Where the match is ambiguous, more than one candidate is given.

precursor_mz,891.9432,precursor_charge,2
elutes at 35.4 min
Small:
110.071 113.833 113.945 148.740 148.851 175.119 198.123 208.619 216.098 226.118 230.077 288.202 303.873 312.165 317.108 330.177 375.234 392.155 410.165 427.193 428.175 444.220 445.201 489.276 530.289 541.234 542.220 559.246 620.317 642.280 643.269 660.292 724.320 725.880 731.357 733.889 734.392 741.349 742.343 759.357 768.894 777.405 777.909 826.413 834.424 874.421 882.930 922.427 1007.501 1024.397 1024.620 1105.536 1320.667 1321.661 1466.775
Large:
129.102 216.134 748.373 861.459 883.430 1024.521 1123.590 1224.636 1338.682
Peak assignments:
- y1, 175.119
- SK-H2O internal, 198.123
- SK internal, 216.134
- b2, 230.077
- y2, 288.202
- NSK-H2O internal, 312.165
- b3, 317.108
- NSK internal, 330.177
- y3, 375.234
- b4-H2O, 427.193
- b4-NH3, 428.175
- NSKN internal, 444.220
- b4, 445.201
- y4, 489.276
- b5-H2O, 541.234
- b5-NH3, 542.220
- b5, 559.246
- y5, 620.317
- y12++, 733.889
- y12++ isotope, 734.392
- b7-H2O, 741.349
- b7-NH3, 742.343
- y6, 748.373
- b7, 759.357
- y13-NH3++, 768.894
- y13++, 777.405
- y14++, 834.424
- y7, 861.459
- p-H2O++, 882.930
- p-NH3++, 883.430
- b8, 922.427
- y8-NH3, 1007.501
- y8, 1024.521
- y10, 1224.636
- y11-H2O, 1320.667
- y11-NH3, 1321.661
- y11, 1338.682
- y12, 1466.775
Top candidate: DNSKNSLYLQMNSLR
Match confidence: near certain
Modified residues: none; Chemical formula: C74H123N23O26S; Calculated monoisotopic mass: 1781.8730 Da; Precursor mass error: -0.7 ppm; Share of listed intensity explained: 77%; Neutral mass: 1781.872 Da; Order not fixed by the main ion series: S6-L7

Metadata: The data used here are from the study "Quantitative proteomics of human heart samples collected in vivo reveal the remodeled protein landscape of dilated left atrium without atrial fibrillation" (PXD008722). The sample under study is from Homo sapiens. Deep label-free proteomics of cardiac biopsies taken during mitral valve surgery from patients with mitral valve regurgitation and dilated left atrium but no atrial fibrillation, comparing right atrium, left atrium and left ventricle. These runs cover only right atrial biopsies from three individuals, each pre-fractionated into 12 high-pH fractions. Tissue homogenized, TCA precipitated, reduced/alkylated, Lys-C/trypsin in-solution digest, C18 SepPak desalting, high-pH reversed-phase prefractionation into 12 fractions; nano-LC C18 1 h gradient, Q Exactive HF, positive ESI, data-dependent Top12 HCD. Recorded for this sample: material: right atrium biopsy; clinical group: mitral valve regurgitation; fraction: 8. For digestion, trypsin was used. Fragmentation was carried out by HCD.